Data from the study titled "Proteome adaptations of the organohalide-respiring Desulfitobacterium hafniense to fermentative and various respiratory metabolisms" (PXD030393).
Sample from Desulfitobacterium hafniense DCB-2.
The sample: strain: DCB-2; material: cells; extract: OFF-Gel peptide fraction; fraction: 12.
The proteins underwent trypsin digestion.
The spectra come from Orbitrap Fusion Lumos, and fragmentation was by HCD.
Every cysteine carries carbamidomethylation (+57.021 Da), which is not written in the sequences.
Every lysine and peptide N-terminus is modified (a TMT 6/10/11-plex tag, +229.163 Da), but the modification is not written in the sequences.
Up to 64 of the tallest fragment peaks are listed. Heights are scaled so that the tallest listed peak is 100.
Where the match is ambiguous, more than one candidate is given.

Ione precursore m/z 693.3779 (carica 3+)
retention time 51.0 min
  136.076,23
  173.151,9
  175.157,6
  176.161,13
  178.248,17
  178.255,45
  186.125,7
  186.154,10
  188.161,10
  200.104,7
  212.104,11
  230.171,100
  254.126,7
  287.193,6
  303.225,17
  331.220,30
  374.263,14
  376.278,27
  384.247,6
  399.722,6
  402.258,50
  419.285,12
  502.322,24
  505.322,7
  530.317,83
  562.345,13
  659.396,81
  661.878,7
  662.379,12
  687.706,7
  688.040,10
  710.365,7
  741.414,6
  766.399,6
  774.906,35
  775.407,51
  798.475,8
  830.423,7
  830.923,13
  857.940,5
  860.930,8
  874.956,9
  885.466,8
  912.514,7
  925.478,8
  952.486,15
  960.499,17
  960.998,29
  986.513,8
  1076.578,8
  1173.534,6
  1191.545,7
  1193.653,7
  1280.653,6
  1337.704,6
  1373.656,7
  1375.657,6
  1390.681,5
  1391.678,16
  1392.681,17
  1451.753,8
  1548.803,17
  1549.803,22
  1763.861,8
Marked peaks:
ion	m/z
Y immonium	136.076
AQ internal	200.104
PN internal	212.104
whole tag	230.171
a1+	303.225
b1+	331.220
a2+	374.263
y1+	376.278
b2-H2O+	384.247
b2+	402.258
a3+	502.322
y2+	505.322
b3+	530.317
y3+	562.345
y4+	659.396
parent-NH3+++	687.706
parent-NH3+++ iso1	688.040
b11++	710.365
b5+	741.414
y12-NH3++	766.399
y12++	774.906
y12++ iso1	775.407
y5-NH3+	798.475
y13-NH3++	830.423
y13-NH3++ iso1	830.923
b7+	885.466
y6-NH3+	912.514
b8+	986.513
y8+	1193.653
y10+	1337.704
y11+	1451.753
y12+	1548.803
y12+ iso1	1549.803
Peptide call: TAQPNGSTYNRPGEK [very high]
PTMs: only the fixed ones
Formula: C83[13C]8H146N24[15N]2O29
Calculated monoisotopic mass: 2077.0958 Da
Error: +7.7 ppm
Cleavages seen: 11 of 14
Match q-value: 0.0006
Observed mass: 2077.112 Da
Specificity: one end was not made by the enzyme
Order taken from the database: G6-S7, Y9-R11